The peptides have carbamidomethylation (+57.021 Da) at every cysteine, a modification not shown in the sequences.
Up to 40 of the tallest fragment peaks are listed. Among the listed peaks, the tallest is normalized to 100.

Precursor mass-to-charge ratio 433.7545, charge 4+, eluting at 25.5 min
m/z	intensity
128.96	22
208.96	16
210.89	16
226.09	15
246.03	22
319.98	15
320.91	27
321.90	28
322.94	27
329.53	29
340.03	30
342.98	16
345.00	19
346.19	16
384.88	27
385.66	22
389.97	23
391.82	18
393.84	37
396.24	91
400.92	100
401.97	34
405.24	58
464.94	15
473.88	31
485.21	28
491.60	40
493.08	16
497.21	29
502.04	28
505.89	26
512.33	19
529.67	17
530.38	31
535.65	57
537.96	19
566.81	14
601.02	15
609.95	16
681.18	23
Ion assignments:
393.84: y(7)++
473.88: b(9)++
530.38: y(5)+
497.21: y(14)+++ or b(5)-NH3+
502.04: y(9)++
505.89: b(14)+++
681.18: y(13)++
512.33: y(5)-H2O+
537.96: b(10)++
609.95: y(11)++
226.09: b(2)-H2O+
464.94: b(9)-H2O++
566.81: y(10)++
Best match: DKKAASESEKKAIKAK [0.60]; KDKKAASESEKKAIKA [0.40]
More than one sequence is compatible with the scan.
Neutral mass: 1730.989 Da

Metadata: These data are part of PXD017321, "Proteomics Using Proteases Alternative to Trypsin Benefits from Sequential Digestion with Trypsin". Sample organism: Schizosaccharomyces pombe OY26. The sample: strain: oy26; material: whole cell lysate; extract: in-gel digest with AspN. Cleavage enzyme: Asp-N. Fragment spectra were generated by CID and measured on LTQ Orbitrap Elite. The fragment scans are low resolution (about ±0.5 m/z).